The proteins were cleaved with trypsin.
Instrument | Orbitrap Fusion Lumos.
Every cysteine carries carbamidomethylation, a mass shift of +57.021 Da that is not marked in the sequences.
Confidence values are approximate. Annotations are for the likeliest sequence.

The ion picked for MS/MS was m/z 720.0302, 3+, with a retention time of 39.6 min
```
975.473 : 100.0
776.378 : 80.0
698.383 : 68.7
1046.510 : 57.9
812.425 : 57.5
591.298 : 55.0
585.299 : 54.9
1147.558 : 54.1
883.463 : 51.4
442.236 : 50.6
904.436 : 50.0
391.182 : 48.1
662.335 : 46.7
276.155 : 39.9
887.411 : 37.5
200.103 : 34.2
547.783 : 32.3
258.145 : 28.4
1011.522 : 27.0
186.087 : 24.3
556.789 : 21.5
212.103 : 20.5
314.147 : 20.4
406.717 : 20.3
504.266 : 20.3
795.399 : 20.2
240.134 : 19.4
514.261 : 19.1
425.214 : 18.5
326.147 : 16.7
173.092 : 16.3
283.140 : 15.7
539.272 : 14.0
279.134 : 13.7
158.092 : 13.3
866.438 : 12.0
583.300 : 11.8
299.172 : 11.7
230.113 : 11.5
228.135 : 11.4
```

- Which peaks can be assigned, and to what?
  276.155: y2; 391.182: y3; 504.266: y4; 591.298: y5; 662.335: y6; 776.378: y7; 904.436: y8; 975.473: y9; 1046.510: y10; 1147.558: y11; 514.261: b4; 585.299: b5; 698.383: b6; 812.425: b7; 406.717: b7^2; 883.463: b8; 442.236: b8^2; 1011.522: b9; 556.789: b10^2; 258.145: y2-18; 887.411: y8-17; 240.134: b2-17; 795.399: b7-17; 866.438: b8-17; 547.783: b10-18^2; 583.300: b11-18^2; 158.092: int. NA-28; 173.092: int. TA; 186.087: int. NA; 200.103: int. AQ; 212.103: int. QT-18; 228.135: int. LN; 230.113: int. QT; 299.172: int. ALN; 314.147: int. NAQ

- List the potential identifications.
  KQQEALNAQTAAQNASIDEK
Estimated confidence: firm

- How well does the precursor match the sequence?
  Theoretical m/z = 720.0293, thus error = +1.2 ppm.

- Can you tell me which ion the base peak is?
  mz=975.473; ion=y9; description=the last 9 residues (AQNASIDEK), charge 1+

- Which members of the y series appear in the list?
  y2, y3, y4, y5, y6, y7, y8, y9, y10 and y11.